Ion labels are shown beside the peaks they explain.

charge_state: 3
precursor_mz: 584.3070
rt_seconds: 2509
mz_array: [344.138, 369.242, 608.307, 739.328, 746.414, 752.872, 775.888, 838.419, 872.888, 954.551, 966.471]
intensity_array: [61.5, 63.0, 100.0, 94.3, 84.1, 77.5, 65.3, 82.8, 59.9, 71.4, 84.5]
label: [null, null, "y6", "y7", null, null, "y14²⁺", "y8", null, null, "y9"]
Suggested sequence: SIVDEIKQVMTASSSR
Confidence: highly likely, 90%
Elemental formula: C72H127N21O27S | Precursor error: +3.5 ppm | Bonds covered: 5 of 15 | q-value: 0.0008 | Order taken from the database: S1-I2, V3-K7, T11-R16

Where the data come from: This one is from Arabidopsis thaliana. The sample: material: rosette leaf, StrepTactin affinity eluate. For digestion, trypsin was used. The instrument in this experiment was Q Exactive.